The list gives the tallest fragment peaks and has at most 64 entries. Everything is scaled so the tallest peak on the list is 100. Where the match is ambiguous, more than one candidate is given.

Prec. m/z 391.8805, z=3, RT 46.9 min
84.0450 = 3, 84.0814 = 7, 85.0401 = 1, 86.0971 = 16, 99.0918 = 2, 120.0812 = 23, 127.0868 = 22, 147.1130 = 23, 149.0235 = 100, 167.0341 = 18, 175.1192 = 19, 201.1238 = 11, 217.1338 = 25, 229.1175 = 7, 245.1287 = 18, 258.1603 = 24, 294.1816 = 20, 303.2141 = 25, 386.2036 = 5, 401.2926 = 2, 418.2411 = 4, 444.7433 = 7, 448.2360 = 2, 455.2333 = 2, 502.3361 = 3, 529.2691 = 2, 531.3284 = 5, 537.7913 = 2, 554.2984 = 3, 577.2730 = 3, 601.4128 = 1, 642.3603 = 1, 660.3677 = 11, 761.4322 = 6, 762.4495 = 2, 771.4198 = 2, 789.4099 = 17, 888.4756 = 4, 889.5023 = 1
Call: VWVEEIDKR
ID confidence: 50%
Other candidates: VWVEELDKR (50%)
Mass alone cannot separate the I and L versions.
Fragment matches, assuming the first:
- 84.0450: imm(E-H2O)
- 84.0814: imm(K-NH3)
- 86.0971: imm(L/I)
- 175.1192: y1
- 258.1603: a2
- 303.2141: y2
- 386.2036: parent-NH3^3
- 418.2411: y3
- 444.7433: y7^2
- 529.2691: y8-NH3^2
- 531.3284: y4
- 642.3603: y5-H2O
- 660.3677: y5
- 789.4099: y6
- 888.4756: y7

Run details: The sample was prepared from Mus musculus. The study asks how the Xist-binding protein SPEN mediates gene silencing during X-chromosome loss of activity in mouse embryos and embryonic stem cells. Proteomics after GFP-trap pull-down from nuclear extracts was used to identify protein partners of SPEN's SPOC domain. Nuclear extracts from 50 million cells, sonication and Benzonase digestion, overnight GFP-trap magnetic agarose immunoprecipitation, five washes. Experimental condition: material: nuclear extract; extract: GFP-trap immunoprecipitate. Proteins were subjected to digestion with trypsin. Fragmentation: HCD; instrument: Q Exactive HF-X.